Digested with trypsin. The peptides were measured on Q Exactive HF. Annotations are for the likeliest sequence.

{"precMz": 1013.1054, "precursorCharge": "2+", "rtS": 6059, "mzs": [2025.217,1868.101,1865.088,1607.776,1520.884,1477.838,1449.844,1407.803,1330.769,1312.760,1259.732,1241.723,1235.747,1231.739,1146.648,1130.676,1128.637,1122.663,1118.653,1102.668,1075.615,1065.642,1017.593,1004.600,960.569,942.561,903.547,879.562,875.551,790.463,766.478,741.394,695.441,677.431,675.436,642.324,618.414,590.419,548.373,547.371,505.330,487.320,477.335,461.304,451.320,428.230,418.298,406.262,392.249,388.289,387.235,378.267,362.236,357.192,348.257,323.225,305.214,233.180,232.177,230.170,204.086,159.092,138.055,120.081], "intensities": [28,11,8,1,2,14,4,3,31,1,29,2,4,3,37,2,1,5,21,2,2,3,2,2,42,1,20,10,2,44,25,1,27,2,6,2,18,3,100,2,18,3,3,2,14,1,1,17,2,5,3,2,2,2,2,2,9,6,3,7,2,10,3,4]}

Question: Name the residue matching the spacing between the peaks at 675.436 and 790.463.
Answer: Gap: 115.027 | Match: aspartate (D) | Residue mass: 115.027

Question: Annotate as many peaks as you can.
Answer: immonium F 120.081, immonium W 159.092, cleaved tag 305.214, internal LGW 357.192, a1 378.267, b1 406.262, internal GWIA 428.230, y1 451.320, a2 477.335, b2-H2O 487.320, b2 505.330, y2 548.373, a3 590.419, b3 618.414, b4 675.436, y3-H2O 677.431, y3 695.441, y4 766.478, b5 790.463, a6 875.551, y5 879.562, b6 903.547, b7-H2O 942.561, b7 960.569, precursor-NH3^2 1004.600, y6 1065.642, a8 1118.653, y7 1122.663, b8-H2O 1128.637, b8 1146.648, a9 1231.739, y8 1235.747, b9-H2O 1241.723, b9 1259.732, b10-H2O 1312.760, b10 1330.769, y10 1407.803, a11 1449.844, b11 1477.838, y11 1520.884

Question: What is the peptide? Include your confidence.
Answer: [TMTpro]-TVLGDLGWIAFPK[TMTpro] (99%)

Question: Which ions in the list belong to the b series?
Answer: b1, b2, b3, b4, b5, b6, b7, b8, b9, b10 and b11.

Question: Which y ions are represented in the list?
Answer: y1, y2, y3, y4, y5, y6, y7, y8, y10 and y11.

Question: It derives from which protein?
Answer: Ephrin type-A receptor 5 (Epha5, P54757), residues 70 to 82.

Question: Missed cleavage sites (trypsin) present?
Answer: Zero missed sites.